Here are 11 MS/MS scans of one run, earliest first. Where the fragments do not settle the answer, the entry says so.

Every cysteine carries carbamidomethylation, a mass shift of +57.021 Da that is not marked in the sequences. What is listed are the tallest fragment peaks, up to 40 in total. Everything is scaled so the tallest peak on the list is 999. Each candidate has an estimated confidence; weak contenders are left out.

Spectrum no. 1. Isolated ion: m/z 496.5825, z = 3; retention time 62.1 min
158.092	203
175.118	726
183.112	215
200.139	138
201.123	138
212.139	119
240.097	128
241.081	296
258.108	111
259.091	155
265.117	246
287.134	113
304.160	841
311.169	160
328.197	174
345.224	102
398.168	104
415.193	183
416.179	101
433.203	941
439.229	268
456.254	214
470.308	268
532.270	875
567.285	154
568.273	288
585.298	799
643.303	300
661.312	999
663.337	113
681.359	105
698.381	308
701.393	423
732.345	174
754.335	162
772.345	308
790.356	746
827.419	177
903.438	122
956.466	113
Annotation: y1-NH3+ (158.092); y1+ (175.118); b2-NH3+ (183.112); b2+ (200.139); int QE-H2O (240.097); int EE-H2O (241.081); int QE (258.108); int EE (259.091); b3-NH3+ (311.169); b3+ (328.197); b4-NH3+ (439.229); b4+ (456.254); y4+ (532.270); b5-H2O+ (567.285); b5-NH3+ (568.273); b5+ (585.298); y5-H2O+ (643.303); y5+ (661.312); b6-NH3+ (681.359); b6+ (698.381); y6-H2O+ (772.345); y6+ (790.356); b7+ (827.419); y7+ (903.438); b8+ (956.466)
Top candidate: KAQQELEEAE(me)E(me)R (confidence 80%); alternatively KAQQELEE(me)AE(me)ER (confidence 10%); alternatively something unlisted (confidence 10%)
Precursor neutral mass: 1486.726 Da

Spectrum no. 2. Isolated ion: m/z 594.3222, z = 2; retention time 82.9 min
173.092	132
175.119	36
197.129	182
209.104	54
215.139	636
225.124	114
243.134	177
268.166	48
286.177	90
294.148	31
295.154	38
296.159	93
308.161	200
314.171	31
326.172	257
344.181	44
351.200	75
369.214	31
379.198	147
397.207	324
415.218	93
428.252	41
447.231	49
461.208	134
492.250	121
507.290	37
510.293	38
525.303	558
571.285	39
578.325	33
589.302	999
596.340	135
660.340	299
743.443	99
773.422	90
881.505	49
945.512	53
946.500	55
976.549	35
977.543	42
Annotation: int TA (173.092); a2+ (215.139); b2-H2O+ (225.124); b2+ (243.134); int ITA-H2O (268.166); int ITA (286.177); y2+ (294.148); y5++ (295.154); int PPT (296.159); b3-H2O+ (326.172); b3+ (344.181); b4-H2O+ (397.207); b4+ (415.218); y4-CH4SO+ (428.252); y4+ (492.250); b5-H2O+ (510.293); y5-CH4SO+ (525.303); y5-H2O+ (571.285); y5+ (589.302); y6-CH4SO+ (596.340); y6+ (660.340); y7+ (773.422); y9-CH4SO+ (881.505); y9+ (945.512)
Top candidate: EITALAPPTM(ox)K (confidence 75%); alternatively something unlisted (confidence 25%)
Precursor neutral mass: 1186.630 Da

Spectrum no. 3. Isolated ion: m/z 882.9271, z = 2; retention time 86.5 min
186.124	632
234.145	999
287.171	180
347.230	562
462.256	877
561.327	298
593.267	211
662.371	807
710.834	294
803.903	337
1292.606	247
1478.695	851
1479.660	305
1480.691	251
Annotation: nothing assigned
Top candidate: unassigned
Precursor neutral mass: 1763.840 Da

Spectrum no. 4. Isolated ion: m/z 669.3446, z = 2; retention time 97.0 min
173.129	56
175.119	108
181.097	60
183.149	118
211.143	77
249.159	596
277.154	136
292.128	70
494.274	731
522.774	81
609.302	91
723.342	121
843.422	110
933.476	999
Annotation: y1+ (175.119); int PI-CO (183.149); int PI (211.143); a2+ (249.159); b2+ (277.154); int YQ (292.128); y4+ (494.274); y5+ (609.302); y6+ (723.342); y8+ (933.476)
Top candidate: IYQPINN(deam)GVYR (confidence 98%)
Calculated monoisotopic mass: 1336.6776 Da | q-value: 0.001 | Precursor neutral mass: 1336.675 Da

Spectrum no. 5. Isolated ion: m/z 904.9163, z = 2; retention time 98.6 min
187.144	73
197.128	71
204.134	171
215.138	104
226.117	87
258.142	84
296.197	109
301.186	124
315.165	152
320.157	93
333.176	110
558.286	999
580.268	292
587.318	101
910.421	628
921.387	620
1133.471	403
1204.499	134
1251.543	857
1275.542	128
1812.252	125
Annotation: a2+ (187.144); b2-H2O+ (197.128); y2+ (204.134); b2+ (215.138); int PQ (226.117); int TVG (258.142); b3-H2O+ (296.197); y3-H2O+ (315.165); int VGY (320.157); y3+ (333.176); y5+ (558.286); b6-H2O+ (587.318); y8+ (921.387); y10+ (1133.471); y11+ (1204.499); b12+ (1251.543); y12+ (1275.542)
Top candidate: LTVGYAAPDPEDPQEGK with a sodium ion in place of a proton (+21.982 Da) (unlocalised) (confidence 90%)
Precursor neutral mass: 1807.818 Da

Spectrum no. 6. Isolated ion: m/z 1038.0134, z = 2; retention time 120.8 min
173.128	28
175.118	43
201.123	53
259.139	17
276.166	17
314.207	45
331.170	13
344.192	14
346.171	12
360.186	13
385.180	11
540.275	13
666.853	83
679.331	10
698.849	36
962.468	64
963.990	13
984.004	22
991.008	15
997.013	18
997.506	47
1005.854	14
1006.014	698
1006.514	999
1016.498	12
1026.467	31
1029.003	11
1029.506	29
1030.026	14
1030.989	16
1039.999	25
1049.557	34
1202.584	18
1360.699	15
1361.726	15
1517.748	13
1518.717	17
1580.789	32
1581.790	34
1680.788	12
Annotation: nothing assigned
Top candidate: no peptide assigned
Precursor neutral mass: 2074.012 Da

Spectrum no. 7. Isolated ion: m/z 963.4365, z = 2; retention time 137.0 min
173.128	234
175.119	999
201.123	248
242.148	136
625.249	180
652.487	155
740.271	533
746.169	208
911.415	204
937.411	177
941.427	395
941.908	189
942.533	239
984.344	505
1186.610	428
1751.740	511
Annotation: a2+ (173.128); y1+ (175.119); b2+ (201.123); int IQ (242.148); b6+ (625.249); b7+ (740.271); y8+ (942.533); b9+ (984.344); y10+ (1186.610); b16+ (1751.740)
Top candidate: TVTGEDDEDLIQQIGDR with a sodium ion in place of a proton (+21.982 Da) (unlocalised) (confidence 40%); alternatively something unlisted (confidence 60%)
Precursor neutral mass: 1924.858 Da

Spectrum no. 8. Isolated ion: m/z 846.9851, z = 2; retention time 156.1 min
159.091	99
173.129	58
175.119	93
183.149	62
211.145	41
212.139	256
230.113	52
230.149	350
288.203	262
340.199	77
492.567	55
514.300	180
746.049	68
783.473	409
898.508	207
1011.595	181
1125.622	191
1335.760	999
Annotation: y1+ (175.119); int PI-CO (183.149); int PI (211.145); int TK-H2O (212.139); b3+ (230.113); int TK (230.149); y2+ (288.203); b4-H2O+ (340.199); y7+ (783.473); y10+ (1125.622); y12+ (1335.760)
Top candidate: GATKPINLDGVVPE(me)LR (confidence 20%); alternatively GATKPINLD(me)GVVPELR (confidence 5%); alternatively something unlisted (confidence 75%)
Precursor neutral mass: 1691.956 Da

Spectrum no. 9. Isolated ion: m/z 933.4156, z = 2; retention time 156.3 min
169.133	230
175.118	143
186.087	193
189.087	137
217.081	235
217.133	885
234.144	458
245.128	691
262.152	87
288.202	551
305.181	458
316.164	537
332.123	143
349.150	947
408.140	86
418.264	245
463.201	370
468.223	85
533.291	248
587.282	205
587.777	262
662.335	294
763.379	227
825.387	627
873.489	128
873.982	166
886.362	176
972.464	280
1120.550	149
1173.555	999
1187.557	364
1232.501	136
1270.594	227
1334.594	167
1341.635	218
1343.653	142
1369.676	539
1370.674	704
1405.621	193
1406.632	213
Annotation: nothing assigned
Top candidate: none found
Precursor neutral mass: 1864.817 Da

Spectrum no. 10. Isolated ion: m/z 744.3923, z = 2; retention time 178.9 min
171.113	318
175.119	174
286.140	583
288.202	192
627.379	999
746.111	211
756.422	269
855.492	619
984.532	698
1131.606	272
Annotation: b2+ (171.113); y1+ (175.119); b3+ (286.140); y2+ (288.202); y5+ (627.379); y6+ (756.422); y7+ (855.492); y8+ (984.532); y9+ (1131.606)
Top candidate: GLDAFEVEPLELR (confidence 99%)
Calculated monoisotopic mass: 1486.7668 Da | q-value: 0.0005 | Precursor neutral mass: 1486.770 Da

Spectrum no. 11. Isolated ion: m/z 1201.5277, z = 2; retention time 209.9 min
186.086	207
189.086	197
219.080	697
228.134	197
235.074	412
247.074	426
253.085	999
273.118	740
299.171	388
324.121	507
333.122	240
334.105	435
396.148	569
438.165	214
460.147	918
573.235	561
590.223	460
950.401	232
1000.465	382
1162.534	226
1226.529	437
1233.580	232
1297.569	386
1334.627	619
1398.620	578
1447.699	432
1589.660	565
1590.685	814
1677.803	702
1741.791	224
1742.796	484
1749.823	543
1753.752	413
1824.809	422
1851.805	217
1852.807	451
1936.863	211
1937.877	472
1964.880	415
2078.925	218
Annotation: int GQ (186.086); y2-CH4SO+ (189.086); a2+ (219.080); int IN (228.134); y2-H2O+ (235.074); b2+ (247.074); y2+ (253.085); int SGQ (273.118); int INA (299.171); y3+ (324.121); int NAM(ox) (333.122); b3+ (334.105); y4+ (438.165); b6+ (590.223); y10-CH4SO+ (1162.534); y10+ (1226.529); y11-CH4SO+ (1233.580); y11+ (1297.569); y12-CH4SO+ (1334.627); y12+ (1398.620); y13-CH4SO+ (1447.699); b15+ (1589.660); y15-CH4SO+ (1677.803); y15+ (1741.791); b17+ (1851.805); b17+ iso1 (1852.807); b18+ (1964.880); b19+ (2078.925)
Top candidate: DMSGQAATELTAYLDYVINAM(ox)S + a sodium ion in place of a proton (+21.982 Da) (site open) (confidence 90%)
Precursor neutral mass: 2401.041 Da

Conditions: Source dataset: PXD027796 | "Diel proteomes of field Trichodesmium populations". Hand-picked colonies rinsed in filtered seawater, collected on 0.2 µm filters and flash frozen; SDS protein extraction, tube-gel trypsin digestion; 4 h C18 nanoLC gradient on a Q Exactive HF, MS1 m/z 380-1280, data-dependent acquisition. The digestion used trypsin. Recorded on Q Exactive HF.